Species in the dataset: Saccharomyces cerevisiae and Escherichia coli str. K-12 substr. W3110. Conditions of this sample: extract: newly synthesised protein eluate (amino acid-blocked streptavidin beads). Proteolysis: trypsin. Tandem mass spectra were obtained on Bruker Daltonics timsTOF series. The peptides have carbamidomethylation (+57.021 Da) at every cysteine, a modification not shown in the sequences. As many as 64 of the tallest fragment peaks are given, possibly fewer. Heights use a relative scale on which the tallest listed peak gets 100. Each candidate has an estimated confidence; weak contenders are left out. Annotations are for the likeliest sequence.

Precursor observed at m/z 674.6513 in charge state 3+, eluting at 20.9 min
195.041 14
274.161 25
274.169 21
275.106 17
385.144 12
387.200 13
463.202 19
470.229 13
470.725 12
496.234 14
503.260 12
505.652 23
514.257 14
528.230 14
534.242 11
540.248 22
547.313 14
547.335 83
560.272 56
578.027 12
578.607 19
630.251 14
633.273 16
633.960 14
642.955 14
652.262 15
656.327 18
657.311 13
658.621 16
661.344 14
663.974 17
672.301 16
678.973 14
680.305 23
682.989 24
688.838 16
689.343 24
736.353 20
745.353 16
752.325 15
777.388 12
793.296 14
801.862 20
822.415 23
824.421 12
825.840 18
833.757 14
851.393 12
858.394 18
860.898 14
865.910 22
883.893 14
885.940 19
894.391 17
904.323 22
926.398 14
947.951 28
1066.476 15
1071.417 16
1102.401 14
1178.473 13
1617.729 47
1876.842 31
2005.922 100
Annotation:
y4^2: 274.169
b2-NH3: 275.106
b3-H2O: 387.200
PNHN internal: 463.202
y7^2: 470.725
y9-NH3^2: 534.242
y4: 547.335
y13-NH3^2: 752.325
y6: 777.388
y15^2: 865.910
y9-H2O: 1066.476
y14: 1617.729
y16-NH3: 1876.842
Candidate sequences:
- QYLPNHNAGSYDDPRFK, probability 0.90
Modifications: none | Precursor mass error: -3.5 ppm | Bonds covered: 5 of 16 | Protein's organism: Escherichia coli | Observed mass: 2020.932 Da | Order taken from the database: Q1-Y2, P4-S10, P14-K17